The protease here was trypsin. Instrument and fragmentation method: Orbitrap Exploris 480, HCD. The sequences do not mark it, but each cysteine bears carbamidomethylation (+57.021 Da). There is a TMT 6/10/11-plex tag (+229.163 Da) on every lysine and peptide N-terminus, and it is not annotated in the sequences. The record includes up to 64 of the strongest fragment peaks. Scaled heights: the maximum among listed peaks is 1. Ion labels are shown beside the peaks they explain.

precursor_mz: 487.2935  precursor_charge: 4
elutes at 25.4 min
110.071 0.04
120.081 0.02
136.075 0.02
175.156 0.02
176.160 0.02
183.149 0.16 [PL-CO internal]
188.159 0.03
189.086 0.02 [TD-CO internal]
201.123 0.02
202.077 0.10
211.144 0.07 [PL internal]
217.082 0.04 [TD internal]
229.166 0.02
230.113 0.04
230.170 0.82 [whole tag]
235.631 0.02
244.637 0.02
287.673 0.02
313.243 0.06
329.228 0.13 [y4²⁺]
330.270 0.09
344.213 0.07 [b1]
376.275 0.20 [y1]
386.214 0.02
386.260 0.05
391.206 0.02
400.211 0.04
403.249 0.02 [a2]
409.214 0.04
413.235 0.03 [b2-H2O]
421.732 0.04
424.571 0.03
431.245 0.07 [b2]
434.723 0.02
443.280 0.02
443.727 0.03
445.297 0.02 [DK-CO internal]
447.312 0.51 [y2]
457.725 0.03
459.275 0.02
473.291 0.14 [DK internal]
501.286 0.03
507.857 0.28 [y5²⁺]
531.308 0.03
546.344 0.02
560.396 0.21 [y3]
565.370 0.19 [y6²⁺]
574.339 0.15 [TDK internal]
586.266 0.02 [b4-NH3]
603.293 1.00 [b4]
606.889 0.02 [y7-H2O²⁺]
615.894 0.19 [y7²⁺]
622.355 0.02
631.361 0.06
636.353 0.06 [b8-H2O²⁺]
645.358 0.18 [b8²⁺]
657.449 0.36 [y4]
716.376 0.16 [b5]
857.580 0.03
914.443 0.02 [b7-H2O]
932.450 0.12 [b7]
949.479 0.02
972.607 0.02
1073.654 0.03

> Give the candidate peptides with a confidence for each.
NSGDLTDKPLAK [99%]

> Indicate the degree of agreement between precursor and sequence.
Using the theoretical m/z of 487.2936, one obtains an error of -0.2 ppm.